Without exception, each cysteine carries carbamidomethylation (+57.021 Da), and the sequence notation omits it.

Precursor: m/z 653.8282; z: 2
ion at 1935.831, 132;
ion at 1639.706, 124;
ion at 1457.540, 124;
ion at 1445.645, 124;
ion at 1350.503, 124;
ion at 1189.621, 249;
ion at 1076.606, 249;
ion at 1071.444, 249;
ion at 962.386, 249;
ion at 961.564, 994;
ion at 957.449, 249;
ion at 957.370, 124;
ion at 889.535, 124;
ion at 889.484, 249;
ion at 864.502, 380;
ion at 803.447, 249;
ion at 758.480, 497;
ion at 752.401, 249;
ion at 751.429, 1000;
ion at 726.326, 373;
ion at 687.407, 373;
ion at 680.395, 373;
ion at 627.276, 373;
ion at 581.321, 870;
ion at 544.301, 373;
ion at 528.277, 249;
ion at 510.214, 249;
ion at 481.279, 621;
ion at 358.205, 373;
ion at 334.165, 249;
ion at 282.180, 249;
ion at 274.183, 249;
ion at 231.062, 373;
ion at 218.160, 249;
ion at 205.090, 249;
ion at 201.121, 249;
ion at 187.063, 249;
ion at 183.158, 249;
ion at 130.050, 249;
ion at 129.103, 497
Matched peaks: 581.321 [y5], 680.395 [y6], 751.429 [y7], 864.502 [y8], 961.564 [y9], 481.279 [y9²⁺], 1076.606 [y10], 231.062 [b2], 726.326 [b7], 129.103 [y1-H2O], 282.180 [int PLA]
Sequences that fit: {"DDDPLAVYAISK": "99%"}
Chemical formula: C58H91N13O21
Calculated mass: 1305.6452 Da
Explained intensity: 46%
Backbone bonds with an ion: 6 of 11
Neutral mass: 1305.642 Da
Order not fixed by the main ion series: Y8-K12

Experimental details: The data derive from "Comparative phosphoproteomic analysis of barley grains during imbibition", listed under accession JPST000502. The study asks how after-ripening, which reduces grain dormancy, changes phosphosignaling in barley embryos during water imbibition. Freshly harvested and after-ripened half-grains were imbibed for 0, 1, 3 and 10 h, and the phosphoproteomes of the dissected embryos were compared. The sample: organism: Hordeum vulgare; strain: Golden Promise; material: embryo; extract: phosphopeptide enrichment (HAMMOC, titania). Enzymatic digestion was performed using trypsin. Mass spectrometer used: TripleTOF 5600.